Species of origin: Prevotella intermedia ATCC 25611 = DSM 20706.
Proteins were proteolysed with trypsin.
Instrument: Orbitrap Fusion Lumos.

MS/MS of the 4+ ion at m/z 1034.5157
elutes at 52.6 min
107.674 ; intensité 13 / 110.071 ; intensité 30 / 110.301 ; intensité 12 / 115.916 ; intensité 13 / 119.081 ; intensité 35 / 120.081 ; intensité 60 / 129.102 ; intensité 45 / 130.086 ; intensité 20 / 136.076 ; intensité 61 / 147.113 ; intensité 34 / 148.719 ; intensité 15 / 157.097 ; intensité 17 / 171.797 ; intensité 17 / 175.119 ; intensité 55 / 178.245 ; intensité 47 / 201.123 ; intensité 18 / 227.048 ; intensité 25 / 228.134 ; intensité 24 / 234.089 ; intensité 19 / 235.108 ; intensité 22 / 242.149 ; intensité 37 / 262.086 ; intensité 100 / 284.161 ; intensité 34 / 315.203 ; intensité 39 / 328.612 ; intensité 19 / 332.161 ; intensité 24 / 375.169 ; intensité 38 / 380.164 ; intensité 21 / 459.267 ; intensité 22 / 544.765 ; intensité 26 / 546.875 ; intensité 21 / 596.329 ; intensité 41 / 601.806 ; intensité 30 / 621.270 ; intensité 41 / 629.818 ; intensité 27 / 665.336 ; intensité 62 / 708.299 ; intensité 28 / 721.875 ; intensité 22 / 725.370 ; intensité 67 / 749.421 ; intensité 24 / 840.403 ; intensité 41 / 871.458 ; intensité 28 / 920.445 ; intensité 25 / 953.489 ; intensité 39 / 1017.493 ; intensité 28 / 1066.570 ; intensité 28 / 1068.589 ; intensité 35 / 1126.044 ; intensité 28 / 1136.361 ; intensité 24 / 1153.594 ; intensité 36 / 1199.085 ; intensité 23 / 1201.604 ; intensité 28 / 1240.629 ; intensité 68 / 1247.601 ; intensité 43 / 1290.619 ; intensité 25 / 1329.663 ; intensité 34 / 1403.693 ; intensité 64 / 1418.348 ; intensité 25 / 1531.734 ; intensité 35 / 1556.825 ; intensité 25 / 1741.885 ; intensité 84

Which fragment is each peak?
175.119: y1 +R | 459.267: y4 +NAV | 596.329: y5 +H | 725.370: y6 +E | 840.403: y7 +D | 953.489: y8 +I | 1066.570: y9 +I | 1153.594: y10 +S | 1240.629: y11 +S | 1403.693: y12 +Y | 1531.734: y13 +Q | 1741.885: y15 +PI | 871.458: y15²⁺ | 1290.619: y23²⁺ | 262.086: b2 +TC(cam) | 375.169: b3 +L | 1017.493: b8 | 544.765: b9²⁺ +A | 1201.604: b10 +L | 629.818: b11²⁺ +G | 1329.663: b12 +A | 665.336: b12²⁺ | 721.875: b13²⁺ +L | 234.089: a2 | 201.123: int IS | 242.149: int IQ | 332.161: int SPF | 621.270: int PFGGFD | 110.071: H immonium | 120.081: F immonium | 136.076: Y immonium

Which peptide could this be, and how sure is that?
TC(cam)LYDKHVALGALISPFGGFDMPIQYSSIIDEHNAVR
Probability: 99%